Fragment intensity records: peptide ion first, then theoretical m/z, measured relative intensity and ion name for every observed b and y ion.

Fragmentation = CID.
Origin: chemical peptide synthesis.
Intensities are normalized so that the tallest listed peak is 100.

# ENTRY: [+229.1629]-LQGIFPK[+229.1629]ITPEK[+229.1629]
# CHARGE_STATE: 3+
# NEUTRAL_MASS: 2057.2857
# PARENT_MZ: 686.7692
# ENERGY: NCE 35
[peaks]
> [1456.9292, 4] [b9]
> [1417.8820, 3] [y8]
> [1355.8815, 2] [b8]
> [1270.8135, 10] [y7]
> [1242.7975, 1] [b7]
> [1173.7607, 3] [y6]
> [885.5396, 3] [b6]
> [858.5267, 61] [y11^2]
> [842.0159, 17] [b11^2]
> [816.5028, 23] [y5]
> [794.4974, 30] [y10^2]
> [788.4868, 51] [b5]
> [765.9866, 10] [y9^2]
> [728.9683, 71] [b9^2]
> [709.4446, 59] [y8^2]
> [703.4188, 50] [y4]
> [678.4444, 28] [b8^2]
> [641.4184, 41] [b4]
> [635.9104, 100] [y7^2]
> [621.9023, 57] [b7^2]
> [602.3711, 89] [y3]
> [587.3840, 3] [y6^2]
> [528.3343, 17] [b3]
> [505.3183, 5] [y2]
> [471.3128, 25] [b2]
> [376.2757, 32] [y1]
> [343.2543, 27] [b1]
> [301.6892, 1] [y3^2]

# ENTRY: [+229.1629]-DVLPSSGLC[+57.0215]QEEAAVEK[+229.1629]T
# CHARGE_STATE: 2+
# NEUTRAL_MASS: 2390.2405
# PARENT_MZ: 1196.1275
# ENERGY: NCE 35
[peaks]
> [1947.9895, 13] [y16]
> [1914.9316, 14] [b16]
> [1834.9054, 100] [y15]
> [1785.8890, 15] [b15]
> [1737.8527, 9] [y14]
> [1686.8207, 17] [b14]
> [1650.8207, 14] [y13]
> [1615.7834, 14] [b13]
> [1563.7886, 23] [y12]
> [1544.7463, 20] [b12]
> [1506.7671, 8] [y11]
> [1415.7039, 16] [b11]
> [1393.6831, 27] [y10]
> [1286.6613, 10] [b10]
> [1233.6525, 10] [y9]
> [1158.6027, 5] [b9]
> [1136.5984, 17] [b17^2]
> [1105.5939, 15] [y8]
> [998.5720, 16] [b8]
> [976.5513, 22] [y7]
> [974.4984, 4] [y16^2]
> [917.9564, 17] [y15^2]
> [885.4879, 11] [b7]
> [847.5087, 25] [y6]
> [828.4664, 7] [b6]
> [776.4716, 19] [y5]
> [741.4344, 11] [b5]
> [705.4344, 22] [y4]
> [654.4024, 4] [b4]
> [606.3660, 23] [y3]
> [557.3496, 90] [b3]

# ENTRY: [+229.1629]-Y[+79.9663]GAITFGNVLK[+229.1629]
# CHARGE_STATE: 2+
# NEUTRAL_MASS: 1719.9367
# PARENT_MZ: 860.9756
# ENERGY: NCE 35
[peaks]
> [1345.6754, 54] [b10]
> [1248.7513, 32] [y10]
> [1232.5914, 45] [b9]
> [1191.7299, 9] [y9]
> [1133.5229, 28] [b8]
> [1120.6927, 28] [y8]
> [1019.4800, 14] [b7]
> [1007.6087, 100] [y7]
> [962.4586, 13] [b6]
> [906.5610, 56] [y6]
> [815.3902, 13] [b5]
> [759.4926, 68] [y5]
> [714.3425, 69] [b4]
> [702.4711, 17] [y4]
> [601.2584, 44] [b3]
> [588.4282, 23] [y3]
> [530.2213, 13] [b2]
> [489.3598, 51] [y2]
> [473.1999, 19] [b1]
> [376.2757, 67] [y1]

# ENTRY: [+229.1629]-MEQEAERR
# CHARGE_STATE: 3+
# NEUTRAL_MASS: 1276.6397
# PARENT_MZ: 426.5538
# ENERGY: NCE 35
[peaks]
> [947.4341, 41] [b6]
> [818.3915, 5] [b5]
> [747.3544, 45] [b4]
> [660.3423, 3] [y5]
> [618.3119, 29] [b3]
> [552.2713, 71] [b7^2]
> [531.2997, 11] [y4]
> [490.2533, 80] [b2]
> [460.2627, 12] [y3]
> [459.2254, 13] [y7^2]
> [394.7041, 85] [y6^2]
> [361.2107, 37] [b1]
> [331.2201, 18] [y2]
> [266.1535, 100] [y4^2]
> [230.6350, 19] [y3^2]
> [175.1190, 44] [y1]
> [166.1137, 91] [y2^2]

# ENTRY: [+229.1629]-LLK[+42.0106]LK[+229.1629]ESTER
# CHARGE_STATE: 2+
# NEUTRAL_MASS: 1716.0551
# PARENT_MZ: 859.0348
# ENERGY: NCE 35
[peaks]
> [1542.9507, 77] [b9]
> [1413.9081, 5] [b8]
> [1374.8154, 93] [y9]
> [1312.8605, 27] [b7]
> [1261.7313, 95] [y8]
> [1225.8284, 74] [b6]
> [1096.7858, 30] [b5]
> [1091.6259, 53] [y7]
> [978.5417, 44] [y6]
> [771.9790, 94] [b9^2]
> [739.5280, 26] [b4]
> [707.4577, 17] [b8^2]
> [687.9113, 67] [y9^2]
> [656.9338, 35] [b7^2]
> [631.3693, 17] [y8^2]
> [626.4438, 65] [b3]
> [621.2839, 43] [y5]
> [613.4178, 31] [b6^2]
> [548.8965, 12] [b5^2]
> [546.3165, 8] [y7^2]
> [492.2412, 60] [y4]
> [489.7745, 6] [y6^2]
> [456.3383, 85] [b2]
> [405.2092, 4] [y3]
> [343.2543, 100] [b1]
> [304.1616, 3] [y2]

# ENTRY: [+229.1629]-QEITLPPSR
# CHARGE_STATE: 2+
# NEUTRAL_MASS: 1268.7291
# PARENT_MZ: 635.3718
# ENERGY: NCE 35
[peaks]
> [1095.6248, 10] [b8]
> [1008.5927, 2] [b7]
> [912.5149, 40] [y8]
> [911.5400, 4] [b6]
> [814.4872, 100] [b5]
> [783.4723, 53] [y7]
> [701.4031, 56] [b4]
> [670.3882, 31] [y6]
> [600.3555, 33] [b3]
> [569.3406, 18] [y5]
> [487.2714, 62] [b2]
> [456.7611, 14] [y8^2]
> [456.2565, 79] [y4]
> [359.2037, 6] [y3]
> [358.2288, 27] [b1]
> [262.1510, 1] [y2]